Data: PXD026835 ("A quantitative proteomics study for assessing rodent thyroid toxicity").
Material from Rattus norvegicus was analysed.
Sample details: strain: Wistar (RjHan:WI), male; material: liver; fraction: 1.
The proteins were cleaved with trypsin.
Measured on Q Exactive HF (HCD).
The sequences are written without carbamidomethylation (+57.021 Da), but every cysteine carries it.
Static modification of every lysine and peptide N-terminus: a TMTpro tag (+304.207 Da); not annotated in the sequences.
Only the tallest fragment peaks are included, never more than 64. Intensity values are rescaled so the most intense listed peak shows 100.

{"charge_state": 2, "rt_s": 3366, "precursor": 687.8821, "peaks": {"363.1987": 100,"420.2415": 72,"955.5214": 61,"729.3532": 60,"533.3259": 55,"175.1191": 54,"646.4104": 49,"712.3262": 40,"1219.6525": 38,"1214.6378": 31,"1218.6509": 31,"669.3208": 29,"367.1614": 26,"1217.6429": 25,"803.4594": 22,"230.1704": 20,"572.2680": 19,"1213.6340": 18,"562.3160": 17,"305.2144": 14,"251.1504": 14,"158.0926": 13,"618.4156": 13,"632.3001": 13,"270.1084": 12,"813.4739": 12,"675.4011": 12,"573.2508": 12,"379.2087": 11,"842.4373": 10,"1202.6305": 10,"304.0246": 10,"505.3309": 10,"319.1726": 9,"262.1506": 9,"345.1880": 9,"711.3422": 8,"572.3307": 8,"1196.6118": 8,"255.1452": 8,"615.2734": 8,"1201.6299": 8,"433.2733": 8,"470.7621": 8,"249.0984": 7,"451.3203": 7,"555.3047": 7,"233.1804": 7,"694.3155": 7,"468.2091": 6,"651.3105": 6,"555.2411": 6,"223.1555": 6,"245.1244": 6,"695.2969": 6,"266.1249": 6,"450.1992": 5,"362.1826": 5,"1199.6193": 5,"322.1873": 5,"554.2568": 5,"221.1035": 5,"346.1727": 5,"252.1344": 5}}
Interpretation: DLLPPGDTSR (very high, 99%)
Modifications: only the fixed ones
Chemical formula: C53[13C]7H100N14[15N]2O20
Monoisotopic mass: 1373.7475 Da
Explained intensity: 58%
Bonds covered: 7 of 9
From protein: Dihydropyrimidinase (Dpys, Q63150)
Protein's organism: Rattus norvegicus
Precursor neutral mass: 1373.750 Da
Order taken from the database: P5-D7
Matched peaks:
- y3, 363.1987
- b1, 420.2415
- y9, 955.5214
- y7, 729.3532
- b2, 533.3259
- y1, 175.1191
- b3, 646.4104
- y7-NH3, 712.3262
- PPGD internal, 367.1614
- tag ion, 305.2144
- y1-NH3, 158.0926
- a3, 618.4156
- y6, 632.3001
- PGD internal, 270.1084
- y8, 842.4373
- a2, 505.3309
- y2, 262.1506
- y3-H2O, 345.1880
- y7-H2O, 711.3422
- y6-NH3, 615.2734
- PPGDT internal, 468.2091
- PPGDTS internal, 555.2411
- y2-NH3, 245.1244
- y3-NH3, 346.1727
- PPG internal, 252.1344